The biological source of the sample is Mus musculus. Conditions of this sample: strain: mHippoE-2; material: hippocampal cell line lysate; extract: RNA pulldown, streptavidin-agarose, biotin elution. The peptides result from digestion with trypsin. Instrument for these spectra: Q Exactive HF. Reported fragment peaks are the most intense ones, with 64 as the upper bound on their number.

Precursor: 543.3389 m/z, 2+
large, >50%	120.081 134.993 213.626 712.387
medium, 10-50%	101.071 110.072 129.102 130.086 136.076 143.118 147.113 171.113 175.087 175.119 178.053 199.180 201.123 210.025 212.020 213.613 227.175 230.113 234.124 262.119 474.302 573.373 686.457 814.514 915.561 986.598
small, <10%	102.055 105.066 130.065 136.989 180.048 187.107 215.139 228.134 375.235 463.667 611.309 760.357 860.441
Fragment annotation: y6 = 686.457 | y5 = 573.373 | y1 = 175.119 | y4 = 474.302 | b2 = 171.113 | y7 = 814.514 | a2 = 143.118 | y8 = 915.561 | imm(Q) = 101.071 | y9 = 986.598 | y3 = 375.235
Peptide call: VATQLVVSIR [confident, 99%]
Modified residues: none
Calculated mass: 1084.6604 Da
Backbone bonds with an ion: 8 of 9
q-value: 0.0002
Source protein: DNA polymerase eta (Polh, Q9JJN0)
Protein positions: 361-370
Organism: Mus musculus
Observed mass: 1084.663 Da